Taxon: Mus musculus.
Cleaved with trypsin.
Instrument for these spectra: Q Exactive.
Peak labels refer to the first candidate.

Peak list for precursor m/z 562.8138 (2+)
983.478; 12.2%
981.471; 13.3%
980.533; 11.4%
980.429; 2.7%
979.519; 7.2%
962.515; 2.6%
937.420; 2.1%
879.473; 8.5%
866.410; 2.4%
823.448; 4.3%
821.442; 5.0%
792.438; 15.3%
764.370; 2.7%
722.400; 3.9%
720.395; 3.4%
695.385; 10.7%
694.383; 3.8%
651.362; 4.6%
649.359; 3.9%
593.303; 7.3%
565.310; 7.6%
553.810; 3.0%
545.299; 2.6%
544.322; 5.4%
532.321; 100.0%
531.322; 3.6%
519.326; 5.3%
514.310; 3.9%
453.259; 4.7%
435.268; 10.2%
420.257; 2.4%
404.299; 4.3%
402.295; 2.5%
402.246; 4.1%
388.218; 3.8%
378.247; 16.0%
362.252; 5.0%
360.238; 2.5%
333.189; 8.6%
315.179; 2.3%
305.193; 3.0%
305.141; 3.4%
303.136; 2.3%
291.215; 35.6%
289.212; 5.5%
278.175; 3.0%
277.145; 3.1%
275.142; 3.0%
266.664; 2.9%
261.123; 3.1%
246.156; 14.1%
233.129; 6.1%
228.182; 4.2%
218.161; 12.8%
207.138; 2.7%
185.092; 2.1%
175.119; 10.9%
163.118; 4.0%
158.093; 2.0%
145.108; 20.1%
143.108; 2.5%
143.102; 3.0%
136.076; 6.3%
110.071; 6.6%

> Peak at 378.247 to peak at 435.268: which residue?
A difference of 57.021 is observed; it matches glycine (G), residue mass 57.021.

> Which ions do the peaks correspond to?
136.076 → Y immonium
145.108 → whole tag
185.092 → internal-SP
218.161 → a(1)+
233.129 → internal-PY-CO
246.156 → b(1)+
261.123 → internal-PY
266.664 → y(4)++
291.215 → y(1)+
305.193 → a(2)+
315.179 → b(2)-H2O+
333.189 → b(2)+
360.238 → y(2)-H2O+
378.247 → y(2)+
402.246 → a(3)+
435.268 → y(3)+
514.310 → y(4)-H2O+
532.321 → y(4)+
553.810 → precursor-H2O++
565.310 → a(4)+
593.303 → b(4)+
695.385 → y(5)+
792.438 → y(6)+
879.473 → y(7)+

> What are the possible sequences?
{"[+144.1021]-TSPYPGSK[+144.1021]": "99%"}